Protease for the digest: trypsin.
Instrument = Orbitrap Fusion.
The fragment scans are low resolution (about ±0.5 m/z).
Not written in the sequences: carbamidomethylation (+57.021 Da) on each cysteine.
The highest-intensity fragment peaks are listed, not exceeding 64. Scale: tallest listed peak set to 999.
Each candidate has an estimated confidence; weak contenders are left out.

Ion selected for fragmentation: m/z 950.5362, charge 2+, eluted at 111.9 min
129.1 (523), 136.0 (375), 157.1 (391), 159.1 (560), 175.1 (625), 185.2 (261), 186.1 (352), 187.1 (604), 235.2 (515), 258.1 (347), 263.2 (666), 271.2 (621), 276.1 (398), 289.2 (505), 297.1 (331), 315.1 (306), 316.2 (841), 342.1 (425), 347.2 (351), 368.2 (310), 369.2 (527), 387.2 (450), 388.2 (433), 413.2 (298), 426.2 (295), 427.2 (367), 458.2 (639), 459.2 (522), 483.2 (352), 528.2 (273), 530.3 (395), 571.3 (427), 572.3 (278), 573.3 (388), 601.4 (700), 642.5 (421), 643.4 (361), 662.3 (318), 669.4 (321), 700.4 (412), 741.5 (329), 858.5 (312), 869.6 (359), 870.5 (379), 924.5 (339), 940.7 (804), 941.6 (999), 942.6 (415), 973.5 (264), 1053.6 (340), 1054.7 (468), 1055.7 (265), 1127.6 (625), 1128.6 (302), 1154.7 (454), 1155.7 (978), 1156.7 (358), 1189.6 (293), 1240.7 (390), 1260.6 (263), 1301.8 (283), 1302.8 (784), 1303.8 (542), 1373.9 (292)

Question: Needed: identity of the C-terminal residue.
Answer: Arginine, i.e. R.

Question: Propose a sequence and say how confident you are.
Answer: GVNAADAFTIAQVAIGLLR (very strong, 99%)

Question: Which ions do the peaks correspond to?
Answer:
941.6	parent-H2O^2
940.7	y9
458.2	y4
175.1	y1
271.2	b3
129.1	a2
1154.7	y11
571.3	y5
342.1	b4
642.5	y6
157.1	b2
869.6	y8
1053.6	y10
741.5	y7
413.2	b5
1301.8	y12
528.2	b6

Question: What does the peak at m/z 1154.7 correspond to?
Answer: That's y11 at m/z 1154.7, in other words the last 11 residues (TIAQVAIGLLR), charge 1+.

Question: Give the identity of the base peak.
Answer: Peak m/z 941.6 -> parent-H2O^2: the whole peptide after loss of water.

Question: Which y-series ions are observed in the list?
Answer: y1, y4, y5, y6, y7, y8, y9, y10, y11 and y12.

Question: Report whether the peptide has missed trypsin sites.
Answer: Count: 0.